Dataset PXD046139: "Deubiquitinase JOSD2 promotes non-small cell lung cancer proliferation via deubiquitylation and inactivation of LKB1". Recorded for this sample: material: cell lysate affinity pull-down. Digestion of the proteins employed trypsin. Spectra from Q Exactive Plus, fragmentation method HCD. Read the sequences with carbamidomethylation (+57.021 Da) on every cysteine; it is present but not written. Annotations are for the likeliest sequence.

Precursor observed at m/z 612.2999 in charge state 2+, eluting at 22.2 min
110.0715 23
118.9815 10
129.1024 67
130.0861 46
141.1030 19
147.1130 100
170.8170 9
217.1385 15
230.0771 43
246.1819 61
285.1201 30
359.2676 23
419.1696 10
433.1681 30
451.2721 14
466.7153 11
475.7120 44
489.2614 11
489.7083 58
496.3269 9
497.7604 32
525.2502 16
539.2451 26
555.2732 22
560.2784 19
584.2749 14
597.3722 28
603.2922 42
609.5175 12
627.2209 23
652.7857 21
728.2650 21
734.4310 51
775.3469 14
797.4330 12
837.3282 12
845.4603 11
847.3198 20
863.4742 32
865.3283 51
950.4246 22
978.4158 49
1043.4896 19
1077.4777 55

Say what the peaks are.
147.11 (y1+) | 246.18 (y2+) | 359.27 (y3+) | 496.33 (y4+) | 597.37 (y5+) | 734.43 (y6+) | 863.47 (y7+) | 497.76 (y8++) | 555.27 (y9++) | 230.08 (b3+) | 627.22 (b6+) | 728.27 (b7+) | 865.33 (b8+) | 433.17 (b8++) | 978.42 (b9+) | 489.71 (b9++) | 1077.48 (b10+) | 539.25 (b10++) | 129.10 (y1-H2O+) | 130.09 (y1-NH3+) | 845.46 (y7-H2O+) | 847.32 (b8-H2O+) | 837.33 (a8+) | 603.29 (p-H2O++) | 489.26 (internal-HTHL) | 110.07 (Imm-H)

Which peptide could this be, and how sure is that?
GGDMEHTHLVK, 90%

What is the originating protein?
Protein Red (IK, Q13123), residues 154 to 164.

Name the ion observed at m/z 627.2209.
At m/z 627.2209: b6+, corresponding to the first 6 residues (GGDMEH), charge 1+.

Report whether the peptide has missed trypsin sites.
No.

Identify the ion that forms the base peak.
The peak at m/z 147.1130 is y1+: the last residue (K), charge 1+.